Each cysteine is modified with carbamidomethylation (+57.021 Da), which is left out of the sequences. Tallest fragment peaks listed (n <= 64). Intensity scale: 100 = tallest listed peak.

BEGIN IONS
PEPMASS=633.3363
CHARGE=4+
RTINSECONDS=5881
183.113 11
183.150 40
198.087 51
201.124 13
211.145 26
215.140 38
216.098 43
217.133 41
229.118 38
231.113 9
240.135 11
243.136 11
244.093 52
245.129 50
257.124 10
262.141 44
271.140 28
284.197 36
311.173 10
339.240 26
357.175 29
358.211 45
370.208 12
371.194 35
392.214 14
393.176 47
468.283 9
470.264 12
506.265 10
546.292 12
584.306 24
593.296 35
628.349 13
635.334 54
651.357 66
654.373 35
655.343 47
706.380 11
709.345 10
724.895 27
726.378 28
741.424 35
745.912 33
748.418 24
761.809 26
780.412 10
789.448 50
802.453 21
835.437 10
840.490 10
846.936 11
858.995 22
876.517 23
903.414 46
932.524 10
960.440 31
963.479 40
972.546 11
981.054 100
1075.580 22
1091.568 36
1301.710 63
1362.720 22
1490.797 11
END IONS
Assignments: 262.14 -> y2 +DK, 393.18 -> y3 +M, 506.27 -> y4 +L, 593.30 -> y5 +S, 706.38 -> y6 +I, 963.48 -> y8 +EQ, 1091.57 -> y9 +K, 546.29 -> y9^2, 1301.71 -> y11 +PL, 651.36 -> y11^2, 724.90 -> y12^2 +F, 243.14 -> b2 +IE, 371.19 -> b3 +Q, 470.26 -> b4 +V, 584.31 -> b5 +N, 655.34 -> b6 +A, 726.38 -> b7 +A, 780.41 -> y13-17^2, 709.35 -> b7-17, 215.14 -> a2, 257.12 -> int NAA, 339.24 -> int PLK, 357.18 -> int EQV, 358.21 -> int FPL, 370.21 -> int NAAL, 468.28 -> int PLKE
Best match: IEQVNAALDQFPLKEQISLMDK (99%)
Modified residues: none; Molecular formula: C112H184N28O36S; Precursor mass error: +0.5 ppm; Intensity explained: 40%; Bond coverage: 15 of 21; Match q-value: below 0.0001; Organism: Streptococcus mutans; Observed mass: 2529.316 Da; Order not shown by the fragments: I1-E2, L8-Q10, P12-L13, E15-Q16, D21-K22

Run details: Organism(s): Streptococcus mutans serotype C. Sample conditions: material: cytoplasmic membrane; medium: Terleckyj defined medium; genotype: sfp deletion. Protease: trypsin. Instrument = Q Exactive HF.